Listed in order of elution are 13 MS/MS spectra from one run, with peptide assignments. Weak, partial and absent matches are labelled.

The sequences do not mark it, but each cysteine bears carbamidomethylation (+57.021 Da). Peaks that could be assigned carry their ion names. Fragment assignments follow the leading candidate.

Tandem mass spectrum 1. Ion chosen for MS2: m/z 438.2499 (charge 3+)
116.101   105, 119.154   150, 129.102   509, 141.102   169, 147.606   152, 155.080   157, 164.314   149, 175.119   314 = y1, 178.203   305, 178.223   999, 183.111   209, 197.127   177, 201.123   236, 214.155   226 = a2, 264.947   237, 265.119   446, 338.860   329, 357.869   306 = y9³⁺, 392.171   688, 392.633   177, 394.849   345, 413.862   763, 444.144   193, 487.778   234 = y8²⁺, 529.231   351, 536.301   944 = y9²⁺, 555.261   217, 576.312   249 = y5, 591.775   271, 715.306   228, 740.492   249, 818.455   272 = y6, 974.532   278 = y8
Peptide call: QLPGVK[GG]SEGKR
Confidence in the match: secure, 98%
Bonds covered: 5 of 10

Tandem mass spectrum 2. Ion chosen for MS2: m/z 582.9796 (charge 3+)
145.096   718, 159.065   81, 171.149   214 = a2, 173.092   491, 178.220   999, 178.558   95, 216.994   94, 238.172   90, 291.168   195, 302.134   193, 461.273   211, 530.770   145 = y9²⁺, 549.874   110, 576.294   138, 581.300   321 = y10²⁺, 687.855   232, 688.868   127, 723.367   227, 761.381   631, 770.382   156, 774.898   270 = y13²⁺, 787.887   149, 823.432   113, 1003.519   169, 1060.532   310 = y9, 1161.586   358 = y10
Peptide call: VVHHLTTNISNQDIR
Confidence in the match: uncertain, 60%
Runners-up: anything else [uncertain, 40%]

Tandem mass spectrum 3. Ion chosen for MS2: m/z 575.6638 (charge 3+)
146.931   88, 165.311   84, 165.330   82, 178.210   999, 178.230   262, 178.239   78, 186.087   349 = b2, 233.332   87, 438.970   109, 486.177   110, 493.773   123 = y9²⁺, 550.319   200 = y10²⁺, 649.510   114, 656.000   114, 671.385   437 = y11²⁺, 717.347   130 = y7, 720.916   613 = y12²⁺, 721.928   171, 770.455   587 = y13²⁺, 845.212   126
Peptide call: GQVVK[GG]IIRPSETAGR
Confidence in the match: probable, 90%
Bonds covered: 6 of 14

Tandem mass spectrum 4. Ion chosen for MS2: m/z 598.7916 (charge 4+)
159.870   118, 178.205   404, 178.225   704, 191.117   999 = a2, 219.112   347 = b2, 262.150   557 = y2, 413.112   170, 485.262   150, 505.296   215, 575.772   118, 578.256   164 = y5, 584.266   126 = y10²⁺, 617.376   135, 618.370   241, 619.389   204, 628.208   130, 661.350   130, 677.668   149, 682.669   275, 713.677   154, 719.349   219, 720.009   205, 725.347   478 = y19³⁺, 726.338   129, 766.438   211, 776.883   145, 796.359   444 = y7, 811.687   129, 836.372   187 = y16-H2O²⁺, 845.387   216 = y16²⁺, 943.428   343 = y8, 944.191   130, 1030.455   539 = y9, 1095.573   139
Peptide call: AFELK[GG]GHSAAVHSFAFSNDSR
Confidence in the match: probable, 90%
Bonds covered: 8 of 20

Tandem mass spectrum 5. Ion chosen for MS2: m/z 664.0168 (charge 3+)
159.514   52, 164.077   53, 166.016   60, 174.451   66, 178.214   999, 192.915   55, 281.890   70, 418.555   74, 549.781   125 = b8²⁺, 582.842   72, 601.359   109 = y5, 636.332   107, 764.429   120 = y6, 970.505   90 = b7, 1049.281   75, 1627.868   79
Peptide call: K[GG]EREELAQQYEAILR
Confidence in the match: probable, 90%
Bonds covered: 4 of 14

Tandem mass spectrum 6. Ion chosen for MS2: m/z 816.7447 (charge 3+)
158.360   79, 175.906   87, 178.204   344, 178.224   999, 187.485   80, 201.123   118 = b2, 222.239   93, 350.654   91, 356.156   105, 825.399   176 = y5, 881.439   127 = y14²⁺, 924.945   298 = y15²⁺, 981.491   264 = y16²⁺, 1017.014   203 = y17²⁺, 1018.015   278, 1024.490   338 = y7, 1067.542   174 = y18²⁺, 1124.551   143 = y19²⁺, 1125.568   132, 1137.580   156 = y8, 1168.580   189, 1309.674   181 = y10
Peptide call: ISNTAISISDHTALAQFCK[GG]EK
Confidence in the match: probable, 95%
Runners-up: ISNTAISISDHTALAQFCKEK[GG] [outside chance, 5%]
The site of the modification is ambiguous.
Bonds covered: 10 of 20

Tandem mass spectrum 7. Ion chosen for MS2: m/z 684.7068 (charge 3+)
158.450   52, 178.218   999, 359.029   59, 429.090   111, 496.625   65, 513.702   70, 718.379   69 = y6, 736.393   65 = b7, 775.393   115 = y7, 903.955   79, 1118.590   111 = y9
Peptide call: HALDVLSVVTK[GG]GSENQIK
Confidence in the match: uncertain, 60%
Runners-up: anything else [uncertain, 40%]

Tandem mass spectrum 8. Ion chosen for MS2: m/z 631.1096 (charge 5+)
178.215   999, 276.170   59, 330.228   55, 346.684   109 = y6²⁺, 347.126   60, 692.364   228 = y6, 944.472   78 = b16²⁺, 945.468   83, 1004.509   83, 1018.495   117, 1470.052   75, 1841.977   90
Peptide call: EIHPPFK[GG]PATGRPEDTFYFDPEFTAK
Confidence in the match: uncertain, 60%
Runners-up: anything else [uncertain, 40%]

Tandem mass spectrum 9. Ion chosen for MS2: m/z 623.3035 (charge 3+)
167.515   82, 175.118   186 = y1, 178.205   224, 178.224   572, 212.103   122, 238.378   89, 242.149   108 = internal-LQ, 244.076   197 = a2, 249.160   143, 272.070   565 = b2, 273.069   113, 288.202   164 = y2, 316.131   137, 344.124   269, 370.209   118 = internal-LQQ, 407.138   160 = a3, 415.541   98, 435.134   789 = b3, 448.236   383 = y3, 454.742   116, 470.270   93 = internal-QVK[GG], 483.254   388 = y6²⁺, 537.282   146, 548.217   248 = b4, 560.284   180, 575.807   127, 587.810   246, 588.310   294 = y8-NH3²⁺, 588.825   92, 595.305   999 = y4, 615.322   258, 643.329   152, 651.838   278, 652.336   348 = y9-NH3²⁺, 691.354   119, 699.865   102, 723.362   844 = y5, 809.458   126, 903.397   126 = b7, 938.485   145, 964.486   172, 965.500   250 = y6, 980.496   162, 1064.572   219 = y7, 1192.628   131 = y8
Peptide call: [Gln->pyro-Glu]-QCYLQQVK[GG]QFCIR
Confidence in the match: secure, 99%
Bonds covered: 11 of 12

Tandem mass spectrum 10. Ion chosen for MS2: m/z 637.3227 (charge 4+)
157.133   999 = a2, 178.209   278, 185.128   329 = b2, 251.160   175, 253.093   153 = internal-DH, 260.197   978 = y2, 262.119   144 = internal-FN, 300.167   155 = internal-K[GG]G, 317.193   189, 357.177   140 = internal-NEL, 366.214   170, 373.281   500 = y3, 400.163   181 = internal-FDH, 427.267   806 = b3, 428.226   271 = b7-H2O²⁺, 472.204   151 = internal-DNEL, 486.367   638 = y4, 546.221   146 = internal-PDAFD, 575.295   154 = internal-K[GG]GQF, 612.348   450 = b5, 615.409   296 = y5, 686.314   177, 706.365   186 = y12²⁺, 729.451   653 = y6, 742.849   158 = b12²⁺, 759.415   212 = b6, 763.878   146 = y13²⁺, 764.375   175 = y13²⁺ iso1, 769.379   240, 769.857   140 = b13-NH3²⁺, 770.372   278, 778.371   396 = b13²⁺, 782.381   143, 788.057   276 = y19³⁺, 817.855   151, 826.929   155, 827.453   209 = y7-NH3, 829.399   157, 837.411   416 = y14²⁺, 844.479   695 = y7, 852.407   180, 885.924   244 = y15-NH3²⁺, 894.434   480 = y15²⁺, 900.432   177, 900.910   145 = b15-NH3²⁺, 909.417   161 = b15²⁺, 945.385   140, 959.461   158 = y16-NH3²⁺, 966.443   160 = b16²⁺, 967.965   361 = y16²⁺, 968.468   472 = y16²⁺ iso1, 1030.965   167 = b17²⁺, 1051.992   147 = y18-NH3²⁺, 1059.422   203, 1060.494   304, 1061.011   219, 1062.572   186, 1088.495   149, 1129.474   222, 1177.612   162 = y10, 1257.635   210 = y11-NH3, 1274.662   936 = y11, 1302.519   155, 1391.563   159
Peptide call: ALK[GG]GQFNFDHPDAFDNELILK
Confidence in the match: secure, 99%
Bonds covered: 17 of 20

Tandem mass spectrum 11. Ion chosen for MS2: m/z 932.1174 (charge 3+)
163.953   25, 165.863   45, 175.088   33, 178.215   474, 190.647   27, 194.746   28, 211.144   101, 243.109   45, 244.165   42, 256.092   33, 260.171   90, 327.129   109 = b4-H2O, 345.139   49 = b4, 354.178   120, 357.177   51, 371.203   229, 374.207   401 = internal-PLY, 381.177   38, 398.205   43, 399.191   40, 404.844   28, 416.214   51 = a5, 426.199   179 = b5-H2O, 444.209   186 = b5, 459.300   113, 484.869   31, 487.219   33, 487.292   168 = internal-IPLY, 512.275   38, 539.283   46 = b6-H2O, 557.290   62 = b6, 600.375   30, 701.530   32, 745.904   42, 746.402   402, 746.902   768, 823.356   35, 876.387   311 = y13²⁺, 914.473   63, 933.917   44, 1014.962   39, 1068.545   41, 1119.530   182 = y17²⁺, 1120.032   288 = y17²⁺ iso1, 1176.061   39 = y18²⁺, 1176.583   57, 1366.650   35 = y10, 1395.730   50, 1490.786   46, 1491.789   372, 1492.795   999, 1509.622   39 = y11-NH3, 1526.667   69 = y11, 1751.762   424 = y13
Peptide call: AGDTVIPLYIPQCGECKFCLNPK[GG]
Confidence in the match: favoured, 65%
Runners-up: AGDTVIPLYIPQCGECK[GG]FCLNPK [outside chance, 25%]
The site of the modification is ambiguous.

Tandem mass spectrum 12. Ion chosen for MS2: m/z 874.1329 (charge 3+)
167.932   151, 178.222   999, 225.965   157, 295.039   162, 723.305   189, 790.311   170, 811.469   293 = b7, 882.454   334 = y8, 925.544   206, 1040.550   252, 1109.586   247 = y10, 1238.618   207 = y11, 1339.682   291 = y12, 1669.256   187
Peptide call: GERLELLIDK[GG]TENLVDSSVTFK
Confidence in the match: uncertain, 60%
Runners-up: anything else [uncertain, 40%]

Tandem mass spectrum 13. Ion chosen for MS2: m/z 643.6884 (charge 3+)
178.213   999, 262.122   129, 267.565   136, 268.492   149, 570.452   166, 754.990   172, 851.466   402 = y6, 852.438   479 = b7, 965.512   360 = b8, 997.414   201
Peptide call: DLEHLMLLIGELYK[GG]K
Confidence in the match: uncertain, 50%
Runners-up: DLEHLMLLIGELYKK[GG] [outside chance, 5%]; anything else [uncertain, 45%]
The site of the modification is ambiguous.

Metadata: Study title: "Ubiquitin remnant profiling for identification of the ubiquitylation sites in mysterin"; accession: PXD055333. Organism: Homo sapiens. Sample details: strain: HEK293T; material: cells; genotype: mysterin RING finger and RZ finger mutant (H4014N/H4509A) overexpression; extract: K-ε-GG ubiquitin remnant peptide enrichment. Proteolysis was carried out with trypsin. These are HCD spectra acquired on Orbitrap Fusion Lumos.